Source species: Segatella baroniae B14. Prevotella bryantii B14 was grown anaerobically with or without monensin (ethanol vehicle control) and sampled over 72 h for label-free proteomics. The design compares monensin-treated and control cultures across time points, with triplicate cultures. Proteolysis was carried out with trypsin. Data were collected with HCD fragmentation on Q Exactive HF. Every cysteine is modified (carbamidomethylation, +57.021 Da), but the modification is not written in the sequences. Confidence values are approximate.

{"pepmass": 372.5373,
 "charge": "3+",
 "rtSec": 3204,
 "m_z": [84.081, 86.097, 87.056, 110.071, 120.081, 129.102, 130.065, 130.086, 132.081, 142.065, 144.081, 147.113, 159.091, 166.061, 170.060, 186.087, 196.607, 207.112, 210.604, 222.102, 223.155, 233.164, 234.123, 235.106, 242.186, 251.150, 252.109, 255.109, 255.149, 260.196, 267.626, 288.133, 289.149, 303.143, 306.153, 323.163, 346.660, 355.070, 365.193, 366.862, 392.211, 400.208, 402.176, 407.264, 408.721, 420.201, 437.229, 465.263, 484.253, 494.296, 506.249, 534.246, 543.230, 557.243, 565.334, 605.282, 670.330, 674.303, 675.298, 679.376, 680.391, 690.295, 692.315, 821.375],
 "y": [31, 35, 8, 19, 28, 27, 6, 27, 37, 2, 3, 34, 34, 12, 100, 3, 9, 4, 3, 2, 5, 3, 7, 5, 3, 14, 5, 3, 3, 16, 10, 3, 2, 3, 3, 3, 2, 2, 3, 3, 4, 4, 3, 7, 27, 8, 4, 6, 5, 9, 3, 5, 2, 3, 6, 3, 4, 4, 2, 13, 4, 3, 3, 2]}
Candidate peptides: {"WIHNASFLK": 0.99}
Elemental formula: C54H78N14O12; Protein match: Outer membrane protein (PBR_0332, D8DXY3); Protein's organism: Segatella baroniae; Measured neutral mass: 1114.590 Da
Assignments: imm(K-NH3) (84.081), imm(L/I) (86.097), imm(N) (87.056), imm(H) (110.071), imm(F) (120.081), y1-H2O (129.102), y1-NH3 (130.086), y1 (147.113), imm(W) (159.091), internal-NA (186.087), internal-SF-CO (207.112), internal-IH-CO (223.155), internal-SF (235.106), y2-H2O (242.186), internal-IH (251.150), internal-HN (252.109), y2 (260.196), b4-NH3++ (267.626), b5-NH3++ (303.143), b6-NH3++ (346.660), internal-IHN (365.193), precursor-NH3+++ (366.862), y7-NH3++ (400.208), y3 (407.264), y7++ (408.721), b3 (437.229), y8++ (465.263), y4 (494.296), b4-NH3 (534.246), y5 (565.334), b5-NH3 (605.282), y6 (679.376), b6-NH3 (692.315)